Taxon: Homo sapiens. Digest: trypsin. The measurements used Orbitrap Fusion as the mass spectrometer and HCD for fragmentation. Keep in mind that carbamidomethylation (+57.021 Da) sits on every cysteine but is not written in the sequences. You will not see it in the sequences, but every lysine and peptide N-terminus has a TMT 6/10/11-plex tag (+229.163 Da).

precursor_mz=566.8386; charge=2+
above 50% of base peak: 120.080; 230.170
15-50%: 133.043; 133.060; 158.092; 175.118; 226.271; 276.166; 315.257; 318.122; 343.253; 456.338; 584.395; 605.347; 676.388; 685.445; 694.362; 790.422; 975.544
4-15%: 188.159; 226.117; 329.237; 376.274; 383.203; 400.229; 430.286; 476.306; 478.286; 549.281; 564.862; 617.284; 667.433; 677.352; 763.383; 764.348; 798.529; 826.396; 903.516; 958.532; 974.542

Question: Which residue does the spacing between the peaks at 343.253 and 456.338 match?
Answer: It works out to 113.085, which fits leucine or isoleucine (L/I) (residue mass 113.084).

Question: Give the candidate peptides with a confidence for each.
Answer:
  ILQTLCR | near certain, 98%

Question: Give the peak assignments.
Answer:
- whole tag, 230.170
- y_1, 175.118
- b_1, 343.253
- y_6, 790.422
- b_4, 685.445
- C(cam) immonium, 133.043
- y_2-NH3, 318.122
- b_3, 584.395
- b_2, 456.338
- a_1, 315.257
- y_1-NH3, 158.092
- b_5, 798.529
- y_4, 549.281
- b_4-H2O, 667.433